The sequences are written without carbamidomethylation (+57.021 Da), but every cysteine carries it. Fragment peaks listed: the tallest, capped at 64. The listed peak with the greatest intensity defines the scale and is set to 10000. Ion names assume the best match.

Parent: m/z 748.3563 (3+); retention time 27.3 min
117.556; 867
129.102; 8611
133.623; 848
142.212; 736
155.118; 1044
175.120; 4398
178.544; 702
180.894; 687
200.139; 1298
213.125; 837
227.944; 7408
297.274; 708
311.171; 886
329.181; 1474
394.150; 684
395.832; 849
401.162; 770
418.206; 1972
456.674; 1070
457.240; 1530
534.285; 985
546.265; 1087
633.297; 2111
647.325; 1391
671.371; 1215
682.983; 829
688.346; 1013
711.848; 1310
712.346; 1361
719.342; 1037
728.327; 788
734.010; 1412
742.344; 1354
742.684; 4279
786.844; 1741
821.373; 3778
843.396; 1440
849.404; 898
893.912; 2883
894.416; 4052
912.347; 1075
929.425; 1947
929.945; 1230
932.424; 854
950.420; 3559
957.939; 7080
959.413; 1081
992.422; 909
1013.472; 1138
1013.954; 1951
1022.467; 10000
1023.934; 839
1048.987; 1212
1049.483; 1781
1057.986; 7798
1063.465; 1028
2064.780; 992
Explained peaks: no assignments
Peptide: unassigned

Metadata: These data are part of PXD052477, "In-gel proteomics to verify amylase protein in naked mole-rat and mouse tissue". Organisms in this study: Mus musculus and Heterocephalus glaber. The sample: extract: in-gel tryptic digest. Peptides were generated by digestion with trypsin. MS instrument: Orbitrap Exploris 480 | fragmentation: HCD.